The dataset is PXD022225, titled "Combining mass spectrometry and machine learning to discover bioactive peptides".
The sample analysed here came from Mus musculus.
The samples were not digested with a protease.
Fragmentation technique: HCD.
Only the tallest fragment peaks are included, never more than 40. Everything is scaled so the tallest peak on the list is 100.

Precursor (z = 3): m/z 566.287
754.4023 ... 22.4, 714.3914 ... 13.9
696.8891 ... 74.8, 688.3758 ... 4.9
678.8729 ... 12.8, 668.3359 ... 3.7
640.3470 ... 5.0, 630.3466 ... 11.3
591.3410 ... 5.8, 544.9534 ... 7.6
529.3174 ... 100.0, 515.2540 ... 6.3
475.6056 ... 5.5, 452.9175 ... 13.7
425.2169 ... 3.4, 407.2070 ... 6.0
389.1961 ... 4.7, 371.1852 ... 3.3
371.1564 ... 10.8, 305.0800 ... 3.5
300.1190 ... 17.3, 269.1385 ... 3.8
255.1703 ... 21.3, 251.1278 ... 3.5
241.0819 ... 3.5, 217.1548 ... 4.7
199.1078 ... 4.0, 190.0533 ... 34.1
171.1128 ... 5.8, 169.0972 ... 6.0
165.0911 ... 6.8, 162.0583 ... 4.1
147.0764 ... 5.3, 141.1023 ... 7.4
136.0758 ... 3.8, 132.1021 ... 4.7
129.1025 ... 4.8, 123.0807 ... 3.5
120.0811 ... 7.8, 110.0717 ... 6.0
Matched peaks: 132.1021 [y1 +L], 591.3410 [y10^2], 696.8891 [y12^2 +PN], 754.4023 [y13^2 +D], 190.0533 [b1 +(+42.01)-M(+15.99)], 305.0800 [b2 +D], 688.3758 [y12-NH3^2], 241.0819 [b2-CH4SO], 162.0583 [a1], 544.9534 [precursor-CH4SO^3]
Suggested sequence: (+42.01)-M(+15.99)DPNPRAALERQQL
Certainty: fairly confident, 90%
Other candidates: none
Modified residues: acetylation on the N-terminus and oxidation on M1 | Molecular formula: C70H117N23O24S | Calculated monoisotopic mass: 1695.8363 Da | Explained intensity: 35% | Bonds covered: 4 of 13 | From protein: Dysbindin domain-containing protein 2 (Dbndd2, Q9CRD4) | Protein positions: 1-14 | Neutral mass: 1695.839 Da